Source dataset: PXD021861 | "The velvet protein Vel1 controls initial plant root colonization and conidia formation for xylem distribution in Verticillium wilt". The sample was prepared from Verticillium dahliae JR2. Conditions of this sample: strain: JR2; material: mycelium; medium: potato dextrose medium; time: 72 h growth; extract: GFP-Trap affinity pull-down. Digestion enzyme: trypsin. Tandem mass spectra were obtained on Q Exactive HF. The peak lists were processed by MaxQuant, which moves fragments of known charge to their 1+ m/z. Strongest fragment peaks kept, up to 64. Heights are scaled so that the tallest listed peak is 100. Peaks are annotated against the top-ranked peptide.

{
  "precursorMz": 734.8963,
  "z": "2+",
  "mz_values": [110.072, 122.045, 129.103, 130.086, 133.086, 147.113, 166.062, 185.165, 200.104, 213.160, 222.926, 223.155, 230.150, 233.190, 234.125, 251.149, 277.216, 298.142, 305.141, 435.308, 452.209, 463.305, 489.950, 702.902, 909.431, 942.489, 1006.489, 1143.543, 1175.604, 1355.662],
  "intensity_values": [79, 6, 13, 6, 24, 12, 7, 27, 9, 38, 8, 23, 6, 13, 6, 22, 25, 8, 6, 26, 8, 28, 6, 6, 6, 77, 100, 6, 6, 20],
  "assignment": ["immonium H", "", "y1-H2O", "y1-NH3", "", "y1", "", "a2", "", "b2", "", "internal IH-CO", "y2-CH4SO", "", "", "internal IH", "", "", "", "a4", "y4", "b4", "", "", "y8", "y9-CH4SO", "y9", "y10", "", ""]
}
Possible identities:
  VIIHPLNTESAM(ox)K: high, 99%
Mods: oxidation on M12
Intensity explained: 76%
Bonds covered: 6 of 12
Source protein: Large ribosomal subunit protein uL23 N-terminal domain-containing protein (BJF96_g4619, A0A2J8ECE3)
Residues: 76-88
Observed mass: 1467.778 Da